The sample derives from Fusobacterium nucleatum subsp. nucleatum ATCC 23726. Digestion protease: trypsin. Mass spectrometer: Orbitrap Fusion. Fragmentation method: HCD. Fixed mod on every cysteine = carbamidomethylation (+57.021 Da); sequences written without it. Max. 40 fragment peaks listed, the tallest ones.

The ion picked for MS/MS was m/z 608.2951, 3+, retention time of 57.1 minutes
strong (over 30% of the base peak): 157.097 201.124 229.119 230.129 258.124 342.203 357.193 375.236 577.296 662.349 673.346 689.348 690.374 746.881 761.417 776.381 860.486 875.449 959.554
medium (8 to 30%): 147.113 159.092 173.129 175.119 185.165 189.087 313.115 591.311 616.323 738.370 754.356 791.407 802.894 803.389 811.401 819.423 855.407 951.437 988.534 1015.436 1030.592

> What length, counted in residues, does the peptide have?
The peptide is 16 residues long.

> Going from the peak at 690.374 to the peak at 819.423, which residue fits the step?
The distance between the peaks is 129.049, which fits the residue mass of glutamate (E), 129.043.

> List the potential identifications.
{"GGSEFNRQQEISDISR": "99%"}

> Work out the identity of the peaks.
y1 175.119
y3 375.236
y5 577.296
y6 690.374
y7 819.423
y10(2+) 616.323
y11(2+) 673.346
y12(2+) 746.881
y13(2+) 811.401
y12-NH3(2+) 738.370
y13-NH3(2+) 802.894
b4-H2O 313.115
y13-NH3(2+) 13C 803.389
Another precursor seems to contribute: WAVVVASDNKK/2 at m/z 608.84, with y1 147.113, b2 258.124, b3 357.193, y5 591.311, y6 662.349, y7 761.417, y8 860.486, y9 959.554, y10 1030.592